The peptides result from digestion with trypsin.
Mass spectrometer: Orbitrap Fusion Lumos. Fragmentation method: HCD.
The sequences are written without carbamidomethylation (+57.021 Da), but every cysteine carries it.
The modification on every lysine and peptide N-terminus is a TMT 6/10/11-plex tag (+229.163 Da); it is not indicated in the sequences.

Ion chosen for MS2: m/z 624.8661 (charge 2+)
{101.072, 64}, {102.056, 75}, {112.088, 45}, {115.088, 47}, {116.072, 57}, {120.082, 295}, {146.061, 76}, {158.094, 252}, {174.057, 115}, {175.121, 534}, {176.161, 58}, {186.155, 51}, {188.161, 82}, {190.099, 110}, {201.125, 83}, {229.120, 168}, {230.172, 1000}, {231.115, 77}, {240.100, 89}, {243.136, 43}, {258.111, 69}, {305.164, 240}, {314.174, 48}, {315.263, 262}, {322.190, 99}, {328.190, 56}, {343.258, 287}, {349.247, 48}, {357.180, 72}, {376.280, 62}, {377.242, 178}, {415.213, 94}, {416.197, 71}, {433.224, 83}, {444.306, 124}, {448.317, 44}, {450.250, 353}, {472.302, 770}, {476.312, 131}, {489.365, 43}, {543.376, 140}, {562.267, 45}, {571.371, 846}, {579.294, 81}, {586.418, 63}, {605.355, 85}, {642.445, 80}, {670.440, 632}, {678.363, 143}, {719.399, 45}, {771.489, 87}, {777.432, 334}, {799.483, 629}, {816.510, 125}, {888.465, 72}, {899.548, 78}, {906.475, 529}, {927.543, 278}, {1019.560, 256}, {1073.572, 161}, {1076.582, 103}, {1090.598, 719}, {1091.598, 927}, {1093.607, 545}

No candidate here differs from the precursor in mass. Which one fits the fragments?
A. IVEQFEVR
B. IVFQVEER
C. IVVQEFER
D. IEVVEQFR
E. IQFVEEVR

Best fit: D

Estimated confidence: almost certain
Annotated peaks: y1 = 175.12, y2 = 322.19, y3 = 450.25, y4 = 579.29, y5 = 678.36, y6 = 777.43, y7 = 906.48, b1 = 343.26, b2 = 472.30, b3 = 571.37, b4 = 670.44, b5 = 799.48, b6 = 927.54, y1-NH3 = 158.09, y2-NH3 = 305.16, y3-NH3 = 433.22, y4-NH3 = 562.27, y7-H2O = 888.47, a1 = 315.26, a2 = 444.31, a3 = 543.38, a4 = 642.45, a5 = 771.49, a6 = 899.55, internal EV-CO = 201.13, internal EV = 229.12, internal EQ-H2O = 240.10, internal EQ = 258.11, internal EVV = 328.19, internal VEQ = 357.18, imm Q = 101.07, imm E = 102.06, imm R-NH3 = 112.09, imm F = 120.08, whole tag = 230.17